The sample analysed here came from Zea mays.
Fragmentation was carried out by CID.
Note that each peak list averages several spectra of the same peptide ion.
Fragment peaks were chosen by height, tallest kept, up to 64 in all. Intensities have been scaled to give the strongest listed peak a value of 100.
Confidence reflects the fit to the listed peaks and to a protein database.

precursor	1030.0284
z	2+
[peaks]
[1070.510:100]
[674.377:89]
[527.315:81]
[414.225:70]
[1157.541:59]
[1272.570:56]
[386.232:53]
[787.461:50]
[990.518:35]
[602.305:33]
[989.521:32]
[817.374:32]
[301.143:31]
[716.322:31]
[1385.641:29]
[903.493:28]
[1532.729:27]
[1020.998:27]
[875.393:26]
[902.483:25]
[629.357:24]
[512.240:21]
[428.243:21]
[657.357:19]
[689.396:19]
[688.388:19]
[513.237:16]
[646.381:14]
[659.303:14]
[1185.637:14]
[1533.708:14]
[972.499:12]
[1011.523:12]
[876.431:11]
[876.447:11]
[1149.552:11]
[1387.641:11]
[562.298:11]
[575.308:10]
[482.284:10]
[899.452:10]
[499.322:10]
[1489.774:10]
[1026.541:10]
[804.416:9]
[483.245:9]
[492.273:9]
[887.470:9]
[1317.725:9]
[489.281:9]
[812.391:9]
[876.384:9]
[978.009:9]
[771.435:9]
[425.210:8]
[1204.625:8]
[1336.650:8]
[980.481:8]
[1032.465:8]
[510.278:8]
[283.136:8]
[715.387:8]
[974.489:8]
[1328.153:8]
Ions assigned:
425.210	y3
512.240	y4
659.303	y5
716.322	y6
817.374	y7
1070.510	y10
1157.541	y11
1272.570	y12
1385.641	y13
1532.729	y14
980.481	y18 2+
301.143	b3
414.225	b4
527.315	b5
674.377	b6
787.461	b7
902.483	b8
989.521	b9
1185.637	b11
283.136	b3-H2O
510.278	b5-NH3
657.357	b6-NH3
972.499	b9-NH3
386.232	a4
499.322	a5
646.381	a6
1020.998	precursor-H2O 2+
428.243	int SNII
903.493	b8 isotope
990.518	b9 isotope
1533.708	y14 isotope
ID: VSNIIFLDSPVGTGFSYSR, secure
Modified residues: none; Monoisotopic mass: 2058.0422 Da; Matched intensity: 72%; Cleavages seen: 14 of 18